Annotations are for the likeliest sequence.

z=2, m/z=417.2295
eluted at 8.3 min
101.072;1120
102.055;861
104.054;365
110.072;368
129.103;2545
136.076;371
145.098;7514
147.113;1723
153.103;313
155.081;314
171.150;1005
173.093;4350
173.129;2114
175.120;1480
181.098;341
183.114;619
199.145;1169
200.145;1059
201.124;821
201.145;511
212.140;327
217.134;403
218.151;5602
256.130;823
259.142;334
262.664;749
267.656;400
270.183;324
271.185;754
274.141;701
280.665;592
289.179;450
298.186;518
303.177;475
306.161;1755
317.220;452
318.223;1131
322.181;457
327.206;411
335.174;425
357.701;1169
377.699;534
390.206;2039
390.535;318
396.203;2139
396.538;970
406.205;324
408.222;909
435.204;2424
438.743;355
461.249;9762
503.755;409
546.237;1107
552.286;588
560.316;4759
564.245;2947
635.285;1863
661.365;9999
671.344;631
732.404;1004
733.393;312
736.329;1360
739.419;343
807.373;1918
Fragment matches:
m/z 175.120: y1 +R
m/z 390.206: y3 +NT
m/z 461.249: y4 +A
m/z 560.316: y5 +V
m/z 280.665: y5 2+
m/z 661.365: y6 +T
m/z 732.404: y7 +A
m/z 173.093: b2 +TA
m/z 274.141: b3 +T
m/z 259.142: y2-NH3
m/z 322.181: y6-H2O 2+
m/z 357.701: y7-H2O 2+
m/z 155.081: b2-H2O
m/z 256.130: b3-H2O
m/z 145.098: a2
m/z 408.222: prec-H2O 2+
m/z 173.129: internal TV-CO
m/z 183.114: internal TV-H2O
m/z 201.124: internal TV
Putative IDs:
#1 TATVANTR (0.99)
PTMs: none
Precursor error: +5.0 ppm
Bonds covered: 6 of 7
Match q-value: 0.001
Protein: Thiamine thiazole synthase (thi4, A0A1M6K7G9)
Cleavage: one end was not made by the enzyme

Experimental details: Taxonomy: Desulfofundulus sp. TPOSR. enzyme=trypsin. MS/MS on Orbitrap Exploris 480, fragmentation by HCD.